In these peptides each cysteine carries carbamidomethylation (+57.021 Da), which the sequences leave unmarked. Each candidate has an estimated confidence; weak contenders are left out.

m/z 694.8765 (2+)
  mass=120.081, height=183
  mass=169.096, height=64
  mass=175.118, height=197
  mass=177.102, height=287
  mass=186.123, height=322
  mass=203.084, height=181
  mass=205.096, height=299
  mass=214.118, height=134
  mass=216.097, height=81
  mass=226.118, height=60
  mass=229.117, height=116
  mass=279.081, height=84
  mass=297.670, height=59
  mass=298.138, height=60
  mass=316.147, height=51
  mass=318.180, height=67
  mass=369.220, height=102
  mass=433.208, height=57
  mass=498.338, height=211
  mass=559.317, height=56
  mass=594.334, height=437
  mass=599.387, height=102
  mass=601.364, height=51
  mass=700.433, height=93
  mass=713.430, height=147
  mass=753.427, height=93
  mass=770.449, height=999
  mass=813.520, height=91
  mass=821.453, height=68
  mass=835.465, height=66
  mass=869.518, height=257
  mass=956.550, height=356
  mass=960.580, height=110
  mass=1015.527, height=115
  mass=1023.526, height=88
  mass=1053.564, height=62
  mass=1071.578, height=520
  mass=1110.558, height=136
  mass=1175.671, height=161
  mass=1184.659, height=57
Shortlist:
- GFIDSVGNTPLIR (prob. 0.90)
Modifications: none
Formula: C62H101N17O19
Calculated mass: 1387.7460 Da
Precursor mass error: -5.4 ppm
Bond coverage: 9 of 12
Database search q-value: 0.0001
Stretches of unproven order: G1-F2, P10-I12
Peak labels: 120.081 immonium F; 175.118 y1; 177.102 a2; 205.096 b2; 216.097 int(NT); 229.117 int(ID); 298.138 int(IDS-H2O); 316.147 int(IDS); 318.180 b3; 433.208 b4; 498.338 y4; 599.387 y5; 713.430 y6; 753.427 y7-NH3; 770.449 y7; 869.518 y8; 956.550 y9; 1053.564 y10-H2O; 1071.578 y10; 1184.659 y11

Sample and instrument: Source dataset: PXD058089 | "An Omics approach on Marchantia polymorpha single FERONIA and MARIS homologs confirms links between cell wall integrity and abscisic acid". The biological source of the sample is Marchantia polymorpha. Sample conditions: run type: fraction series; material: thallus with rhizoids; pooled conditions: Tak-1, Tak-2, Mpfer-1, Mpmri-1; extract: strong cation exchange fractionation; fraction: SCX fraction 8. The digesting enzyme was trypsin. Spectra were recorded on Q Exactive Plus using HCD fragmentation.